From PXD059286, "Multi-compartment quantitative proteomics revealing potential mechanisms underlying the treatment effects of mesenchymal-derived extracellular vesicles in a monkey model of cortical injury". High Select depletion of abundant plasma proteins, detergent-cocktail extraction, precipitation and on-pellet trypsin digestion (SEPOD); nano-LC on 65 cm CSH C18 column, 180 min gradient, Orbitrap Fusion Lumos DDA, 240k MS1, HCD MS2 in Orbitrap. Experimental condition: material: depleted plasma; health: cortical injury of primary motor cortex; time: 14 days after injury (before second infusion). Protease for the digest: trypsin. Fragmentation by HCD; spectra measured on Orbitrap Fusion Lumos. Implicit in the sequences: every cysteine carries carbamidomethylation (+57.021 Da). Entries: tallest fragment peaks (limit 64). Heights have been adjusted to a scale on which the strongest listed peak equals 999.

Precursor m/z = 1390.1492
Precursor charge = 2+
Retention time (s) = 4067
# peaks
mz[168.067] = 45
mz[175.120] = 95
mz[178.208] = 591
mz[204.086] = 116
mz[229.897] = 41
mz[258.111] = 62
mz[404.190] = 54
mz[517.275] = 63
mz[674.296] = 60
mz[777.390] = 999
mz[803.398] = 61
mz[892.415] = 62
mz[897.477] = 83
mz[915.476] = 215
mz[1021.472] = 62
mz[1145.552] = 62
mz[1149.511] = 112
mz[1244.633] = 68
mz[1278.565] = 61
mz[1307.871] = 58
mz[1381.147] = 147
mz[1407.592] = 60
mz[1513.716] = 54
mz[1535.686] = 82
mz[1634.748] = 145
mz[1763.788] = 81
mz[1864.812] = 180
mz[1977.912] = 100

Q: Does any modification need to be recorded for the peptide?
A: No modification to report.

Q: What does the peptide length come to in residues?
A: Its length is 23 residues.

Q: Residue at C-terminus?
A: Arginine (R)

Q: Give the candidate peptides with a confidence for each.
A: SLQETDKITEVQEEQEDPYLNDR
Confidence: near certain, 99%

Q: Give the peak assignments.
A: y1 175.120, internal-QE 258.111, y3 404.190, y4 517.275, b6 674.296, y6 777.390, y7 892.415, b8-H2O 897.477, b8 915.476, y8 1021.472, b10 1145.552, y9 1149.511, b11 1244.633, y10 1278.565, precursor-H2O++ 1381.147, y11 1407.592, y12 1535.686, y13 1634.748, y14 1763.788, y15 1864.812, y16 1977.912

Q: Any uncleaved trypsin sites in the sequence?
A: 1 found, after K7.

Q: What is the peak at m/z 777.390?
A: The ion observed at m/z 777.390 is y6. It represents the last 6 residues (PYLNDR), charge 1+.

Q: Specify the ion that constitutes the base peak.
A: m/z 777.390: y6, the last 6 residues (PYLNDR), charge 1+.

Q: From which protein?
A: Fibulin-1 (FBLN1, F6PLV7), residues 157 to 179.